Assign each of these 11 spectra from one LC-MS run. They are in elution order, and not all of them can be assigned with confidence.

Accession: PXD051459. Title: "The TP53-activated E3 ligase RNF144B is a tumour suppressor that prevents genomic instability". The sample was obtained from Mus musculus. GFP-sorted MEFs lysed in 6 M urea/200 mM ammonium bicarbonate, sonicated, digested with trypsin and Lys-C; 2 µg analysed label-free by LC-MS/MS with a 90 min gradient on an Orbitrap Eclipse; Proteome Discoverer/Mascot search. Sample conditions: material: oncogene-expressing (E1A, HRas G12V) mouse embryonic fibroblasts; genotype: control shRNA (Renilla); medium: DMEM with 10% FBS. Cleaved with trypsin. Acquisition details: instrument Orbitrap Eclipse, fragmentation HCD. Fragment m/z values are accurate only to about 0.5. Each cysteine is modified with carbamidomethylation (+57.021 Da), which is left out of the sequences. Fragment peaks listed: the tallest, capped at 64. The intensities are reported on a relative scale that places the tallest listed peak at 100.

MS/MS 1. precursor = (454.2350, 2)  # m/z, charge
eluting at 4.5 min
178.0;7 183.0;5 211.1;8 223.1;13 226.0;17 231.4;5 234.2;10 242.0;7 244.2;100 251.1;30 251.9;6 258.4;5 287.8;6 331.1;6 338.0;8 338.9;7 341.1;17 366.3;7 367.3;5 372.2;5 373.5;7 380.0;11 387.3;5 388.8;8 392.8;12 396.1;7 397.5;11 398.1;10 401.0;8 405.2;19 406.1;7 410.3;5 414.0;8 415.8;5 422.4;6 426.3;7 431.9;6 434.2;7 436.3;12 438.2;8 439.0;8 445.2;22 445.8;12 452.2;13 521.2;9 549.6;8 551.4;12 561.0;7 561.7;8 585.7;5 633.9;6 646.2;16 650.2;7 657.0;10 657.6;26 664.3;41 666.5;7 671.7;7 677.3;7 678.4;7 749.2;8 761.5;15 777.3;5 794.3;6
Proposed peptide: LHSNPDPK (secure, 99%)
Marked peaks: y2 at 244.2 | y7 at 794.3 | b2 at 251.1 | b4 at 452.2 | b6 at 664.3 | b7 at 761.5 | y3-H2O at 341.1 | y4-H2O at 438.2 | b4-H2O at 434.2 | a2 at 223.1 | p-H2O++ at 445.2

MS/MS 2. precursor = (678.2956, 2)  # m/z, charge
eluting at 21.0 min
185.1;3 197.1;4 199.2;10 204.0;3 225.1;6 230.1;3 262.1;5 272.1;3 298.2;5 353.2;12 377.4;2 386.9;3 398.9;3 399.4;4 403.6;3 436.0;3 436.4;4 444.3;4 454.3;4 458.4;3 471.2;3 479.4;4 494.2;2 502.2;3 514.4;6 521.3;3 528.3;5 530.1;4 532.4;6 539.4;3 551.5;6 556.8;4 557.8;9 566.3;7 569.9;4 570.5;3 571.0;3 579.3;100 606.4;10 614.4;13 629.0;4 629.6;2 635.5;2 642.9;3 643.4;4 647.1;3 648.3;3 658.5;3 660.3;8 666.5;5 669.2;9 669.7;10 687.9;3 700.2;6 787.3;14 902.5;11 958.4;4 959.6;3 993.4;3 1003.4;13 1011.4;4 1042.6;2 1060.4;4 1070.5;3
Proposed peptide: (pyro)-QLQTDSGDEHSR (secure, 99%)
Marked peaks: y2 at 262.1 | y4 at 528.3 | y5 at 643.4 | y6 at 700.2 | y7 at 787.3 | y8 at 902.5 | y9 at 1003.4 | b2 at 225.1 | b3 at 353.2 | b4 at 454.3 | a2 at 197.1 | p-H2O++ at 669.2

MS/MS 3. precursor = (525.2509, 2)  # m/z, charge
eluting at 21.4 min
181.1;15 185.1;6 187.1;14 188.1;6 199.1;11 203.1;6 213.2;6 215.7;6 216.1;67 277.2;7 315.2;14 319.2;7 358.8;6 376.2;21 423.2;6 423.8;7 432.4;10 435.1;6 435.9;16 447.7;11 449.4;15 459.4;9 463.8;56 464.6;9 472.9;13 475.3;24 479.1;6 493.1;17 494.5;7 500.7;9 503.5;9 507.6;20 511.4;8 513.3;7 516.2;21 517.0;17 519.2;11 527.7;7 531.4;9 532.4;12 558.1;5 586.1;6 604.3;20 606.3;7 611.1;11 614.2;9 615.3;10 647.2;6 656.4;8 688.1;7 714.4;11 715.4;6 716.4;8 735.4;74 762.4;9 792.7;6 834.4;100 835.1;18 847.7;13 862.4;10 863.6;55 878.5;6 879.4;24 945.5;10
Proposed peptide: SQVMEVGGDK (secure, 99%)
Marked peaks: y3 at 319.2 | y4 at 376.2 | y5 at 475.3 | y6 at 604.3 | y7 at 735.4 | y8 at 834.4 | b2 at 216.1 | b3 at 315.2 | b2-NH3 at 199.1 | b6-H2O at 656.4 | b7-NH3 at 714.4 | p-H2O++ at 516.2 | b7-NH3 iso1 at 715.4

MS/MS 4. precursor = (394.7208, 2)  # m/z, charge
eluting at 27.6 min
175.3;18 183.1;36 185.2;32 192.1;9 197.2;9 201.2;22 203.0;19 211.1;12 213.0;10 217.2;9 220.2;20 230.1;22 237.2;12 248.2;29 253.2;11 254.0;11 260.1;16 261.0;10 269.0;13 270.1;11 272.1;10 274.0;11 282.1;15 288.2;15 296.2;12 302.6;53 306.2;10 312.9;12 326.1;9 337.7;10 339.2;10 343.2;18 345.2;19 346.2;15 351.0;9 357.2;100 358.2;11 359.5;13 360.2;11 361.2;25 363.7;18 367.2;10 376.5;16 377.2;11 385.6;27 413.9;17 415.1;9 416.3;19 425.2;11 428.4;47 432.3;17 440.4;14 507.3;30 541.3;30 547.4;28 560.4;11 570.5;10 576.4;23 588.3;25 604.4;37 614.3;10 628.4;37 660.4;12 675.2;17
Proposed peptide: CSLAPLK (probable, 95%)
Marked peaks: y2 at 260.1 | y3 at 357.2 | y4 at 428.4 | y5 at 541.3 | y6 at 628.4 | b2 at 248.2 | b3 at 361.2 | b4 at 432.3 | b2-H2O at 230.1 | b3-H2O at 343.2 | a2 at 220.2 | p-H2O++ at 385.6 | y3 iso1 at 358.2

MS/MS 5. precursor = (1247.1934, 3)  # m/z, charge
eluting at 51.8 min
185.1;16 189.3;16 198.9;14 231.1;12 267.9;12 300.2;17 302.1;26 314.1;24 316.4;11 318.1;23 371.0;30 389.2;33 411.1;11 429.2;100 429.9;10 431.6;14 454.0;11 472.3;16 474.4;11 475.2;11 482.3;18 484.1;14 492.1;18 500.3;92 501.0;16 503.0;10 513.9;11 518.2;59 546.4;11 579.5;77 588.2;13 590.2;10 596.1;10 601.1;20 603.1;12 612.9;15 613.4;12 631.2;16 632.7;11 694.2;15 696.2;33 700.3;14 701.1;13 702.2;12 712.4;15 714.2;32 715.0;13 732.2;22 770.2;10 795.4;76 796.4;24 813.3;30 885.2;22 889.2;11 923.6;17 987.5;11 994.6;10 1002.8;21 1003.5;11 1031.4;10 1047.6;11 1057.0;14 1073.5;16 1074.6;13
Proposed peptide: ESDDALTVNEETSEESHQMEGSGVSPAQTDSTSER (probable, 90%)
Marked peaks: y5 at 579.5 | y6 at 694.2 | y7 at 795.4 | y8 at 923.6 | y9 at 994.6 | y10++ at 546.4 | y19++ at 1002.8 | b5 at 518.2 | b6 at 631.2 | b7 at 732.2 | y10-H2O at 1073.5 | b3-H2O at 314.1 | b4-H2O at 429.2 | b5-H2O at 500.3 | y7 iso1 at 796.4

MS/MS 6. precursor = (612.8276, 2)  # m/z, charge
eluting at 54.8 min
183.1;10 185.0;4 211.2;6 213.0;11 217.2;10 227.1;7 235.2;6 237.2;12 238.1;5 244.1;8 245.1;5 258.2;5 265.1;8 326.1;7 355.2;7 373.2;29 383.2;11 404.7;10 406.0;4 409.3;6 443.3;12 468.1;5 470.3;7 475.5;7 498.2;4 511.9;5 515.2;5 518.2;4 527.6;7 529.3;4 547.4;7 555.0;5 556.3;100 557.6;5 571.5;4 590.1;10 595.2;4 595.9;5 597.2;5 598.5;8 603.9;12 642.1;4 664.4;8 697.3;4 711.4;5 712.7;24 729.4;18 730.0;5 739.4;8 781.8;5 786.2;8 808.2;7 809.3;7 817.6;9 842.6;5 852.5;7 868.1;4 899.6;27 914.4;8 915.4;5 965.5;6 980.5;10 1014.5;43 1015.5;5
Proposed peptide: LPDGIDQLPEK (secure, 99%)
Marked peaks: y3 at 373.2 | y6 at 729.4 | y7 at 842.6 | y8 at 899.6 | y9 at 1014.5 | y10++ at 556.3 | b2 at 211.2 | b3 at 326.1 | b4 at 383.2 | b7 at 739.4 | b8 at 852.5 | y2-H2O at 258.2 | a2 at 183.1 | p-H2O++ at 603.9 | y9 iso1 at 1015.5

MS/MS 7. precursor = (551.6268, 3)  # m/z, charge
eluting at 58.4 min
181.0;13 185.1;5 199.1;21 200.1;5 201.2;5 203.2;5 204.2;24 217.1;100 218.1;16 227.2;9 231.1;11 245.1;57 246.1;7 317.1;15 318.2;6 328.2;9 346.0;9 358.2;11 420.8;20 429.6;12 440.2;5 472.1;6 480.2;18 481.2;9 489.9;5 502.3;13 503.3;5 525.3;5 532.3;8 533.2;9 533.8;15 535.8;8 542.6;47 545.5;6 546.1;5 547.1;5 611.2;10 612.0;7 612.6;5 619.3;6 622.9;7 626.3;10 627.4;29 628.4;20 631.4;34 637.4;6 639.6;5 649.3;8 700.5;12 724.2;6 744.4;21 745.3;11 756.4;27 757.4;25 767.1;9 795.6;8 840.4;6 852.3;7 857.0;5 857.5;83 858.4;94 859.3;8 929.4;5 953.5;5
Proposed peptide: FRLDPATGALYTAEK (secure, 98%)
Marked peaks: y5 at 611.2 | y6 at 724.2 | y7 at 795.6 | y8 at 852.3 | y9 at 953.5 | b4 at 532.3 | b6 at 700.5 | b8 at 858.4 | b8++ at 429.6 | b9 at 929.4 | b8-H2O++ at 420.8 | b8 iso1 at 859.3

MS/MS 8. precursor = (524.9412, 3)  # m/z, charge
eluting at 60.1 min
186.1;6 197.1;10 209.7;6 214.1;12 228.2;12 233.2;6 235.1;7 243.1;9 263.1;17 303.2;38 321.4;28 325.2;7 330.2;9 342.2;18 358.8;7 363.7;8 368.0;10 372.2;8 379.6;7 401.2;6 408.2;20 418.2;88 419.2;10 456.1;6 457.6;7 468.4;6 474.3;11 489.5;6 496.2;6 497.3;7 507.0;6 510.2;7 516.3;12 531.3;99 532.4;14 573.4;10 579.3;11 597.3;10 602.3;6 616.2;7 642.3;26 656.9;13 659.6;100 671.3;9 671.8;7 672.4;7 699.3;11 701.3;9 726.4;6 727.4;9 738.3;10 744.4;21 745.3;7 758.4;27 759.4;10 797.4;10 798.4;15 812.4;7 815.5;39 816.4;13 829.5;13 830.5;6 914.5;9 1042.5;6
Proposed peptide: VHFTSDAGVAGKVER (favoured, 70%)
Marked peaks: y4 at 531.3 | y6 at 659.6 | y6++ at 330.2 | y8 at 815.5 | y11+++ at 363.7 | b4++ at 243.1 | b9 at 914.5 | b9++ at 457.6 | b11 at 1042.5 | y6-NH3 at 642.3 | y8++ or b8++ at 408.2 | b7 or y7 at 758.4 | b8-H2O or y8-H2O at 797.4 | y4 iso1 at 532.4 | y8 iso1 at 816.4

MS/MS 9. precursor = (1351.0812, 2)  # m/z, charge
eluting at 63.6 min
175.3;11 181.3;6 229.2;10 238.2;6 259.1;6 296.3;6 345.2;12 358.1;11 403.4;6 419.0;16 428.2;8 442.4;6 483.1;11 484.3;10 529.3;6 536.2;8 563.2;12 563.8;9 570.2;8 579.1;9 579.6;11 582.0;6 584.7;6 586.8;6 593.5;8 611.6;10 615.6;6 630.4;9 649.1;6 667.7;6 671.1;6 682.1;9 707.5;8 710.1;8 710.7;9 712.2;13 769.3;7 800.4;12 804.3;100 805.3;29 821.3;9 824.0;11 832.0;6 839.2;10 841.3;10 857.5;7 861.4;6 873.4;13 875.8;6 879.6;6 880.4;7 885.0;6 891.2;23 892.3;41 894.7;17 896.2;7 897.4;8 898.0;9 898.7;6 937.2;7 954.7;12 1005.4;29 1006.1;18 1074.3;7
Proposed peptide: VEEDGPTEGPTDILDQNSPQCEDR (probable, 90%)
Marked peaks: y1 at 175.3 | y3 at 419.0 | y4 at 579.1 | y6 at 804.3 | y7 at 891.2 | y8 at 1005.4 | b2 at 229.2 | b3 at 358.1 | b7-H2O at 710.1 | b8-H2O at 839.2 | b9-H2O at 896.2 | y6 iso1 at 805.3

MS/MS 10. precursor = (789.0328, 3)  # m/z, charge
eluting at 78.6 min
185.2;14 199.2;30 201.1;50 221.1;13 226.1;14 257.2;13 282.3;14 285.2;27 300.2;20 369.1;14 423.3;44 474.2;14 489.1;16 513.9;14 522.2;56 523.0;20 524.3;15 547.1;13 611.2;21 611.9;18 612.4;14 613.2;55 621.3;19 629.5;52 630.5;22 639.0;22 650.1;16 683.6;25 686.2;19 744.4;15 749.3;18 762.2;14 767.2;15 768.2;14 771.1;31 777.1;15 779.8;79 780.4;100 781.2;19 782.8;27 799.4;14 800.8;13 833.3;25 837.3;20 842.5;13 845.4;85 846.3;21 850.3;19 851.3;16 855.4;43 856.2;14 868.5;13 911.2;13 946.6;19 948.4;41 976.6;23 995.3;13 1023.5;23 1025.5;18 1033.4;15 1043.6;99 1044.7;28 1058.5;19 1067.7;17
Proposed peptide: EAVPFSCEFSPAPTPQECLAK (probable, 90%)
Marked peaks: y7 at 845.4 | y7++ at 423.3 | y8 at 946.6 | y9 at 1043.6 | y9++ at 522.2 | y12++ at 650.1 | y18++ at 1033.4 | b2 at 201.1 | b3 at 300.2 | b9 at 1067.7 | y7 iso1 at 846.3 | y9 iso1 at 1044.7

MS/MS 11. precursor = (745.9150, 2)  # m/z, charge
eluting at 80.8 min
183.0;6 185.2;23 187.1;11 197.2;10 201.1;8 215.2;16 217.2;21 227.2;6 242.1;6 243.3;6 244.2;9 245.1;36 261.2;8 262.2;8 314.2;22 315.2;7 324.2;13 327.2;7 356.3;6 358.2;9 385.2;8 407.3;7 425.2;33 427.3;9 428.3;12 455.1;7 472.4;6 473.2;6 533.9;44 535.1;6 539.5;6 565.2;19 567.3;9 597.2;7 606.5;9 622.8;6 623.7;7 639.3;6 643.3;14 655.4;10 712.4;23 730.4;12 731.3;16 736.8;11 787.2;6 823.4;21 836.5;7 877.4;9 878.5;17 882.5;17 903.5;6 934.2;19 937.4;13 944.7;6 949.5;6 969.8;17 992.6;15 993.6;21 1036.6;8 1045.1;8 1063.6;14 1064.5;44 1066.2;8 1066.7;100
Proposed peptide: (pyro)-QVLTPSGLGVQPSPK (secure, 99%)
Marked peaks: y2 at 244.2 | y4 at 428.3 | y6 at 655.4 | y7 at 712.4 | y9 at 882.5 | y11 at 1066.7 | y11++ at 533.9 | b3 at 324.2 | b4 at 425.2 | b9 at 836.5 | b11 at 1063.6 | y2-NH3 at 227.2 | y3-NH3 at 314.2 | b4-H2O at 407.3 | a2 at 183.0 | p-H2O++ at 736.8